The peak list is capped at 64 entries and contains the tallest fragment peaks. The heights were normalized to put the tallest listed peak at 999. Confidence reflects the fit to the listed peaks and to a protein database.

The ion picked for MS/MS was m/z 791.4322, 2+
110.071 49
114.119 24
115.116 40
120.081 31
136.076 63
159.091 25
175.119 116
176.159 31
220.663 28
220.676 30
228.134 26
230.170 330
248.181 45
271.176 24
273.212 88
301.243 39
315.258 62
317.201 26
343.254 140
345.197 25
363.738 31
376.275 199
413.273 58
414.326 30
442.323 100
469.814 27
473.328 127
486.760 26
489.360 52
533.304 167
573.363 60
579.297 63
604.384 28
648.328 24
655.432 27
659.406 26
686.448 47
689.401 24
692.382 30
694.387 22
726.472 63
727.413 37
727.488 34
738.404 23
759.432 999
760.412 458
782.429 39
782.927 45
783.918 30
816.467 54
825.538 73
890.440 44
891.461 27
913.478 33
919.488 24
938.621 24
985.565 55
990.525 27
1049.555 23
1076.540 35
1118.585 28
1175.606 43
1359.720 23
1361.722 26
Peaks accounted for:
175.119 y(1)
230.170 tag ion
271.176 y(2)-NH3
315.258 a(1)
343.254 b(1)
414.326 a(2)
442.323 b(2)
533.304 y(5)
573.363 b(3)
648.328 y(6)
686.448 b(4)
759.432 precursor-CH4SO²⁺
782.429 precursor-H2O²⁺
782.927 precursor-H2O²⁺+i
985.565 b(7)-CH4SO
1049.555 b(7)
1076.540 y(10)-CH4SO
1118.585 b(8)-H2O
1175.606 y(11)-CH4SO
First choice: [TMT6plex]-LVMLM[Oxidation]TDSASIR [0.99]
Calculated monoisotopic mass: 1580.8469 Da | Precursor error: +1.9 ppm | Share of listed intensity explained: 51% | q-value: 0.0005 | Measured neutral mass: 1580.850 Da | Residues the ladder does not order: M5-T6, S8-I11

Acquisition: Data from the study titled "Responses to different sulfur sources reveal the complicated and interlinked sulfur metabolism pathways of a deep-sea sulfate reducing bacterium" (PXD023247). Material from Oceanidesulfovibrio marinus was analysed. Sample details: run type: fraction series; strain: CS1; material: cells. Proteolysis: trypsin. Measured on Q Exactive Plus (HCD).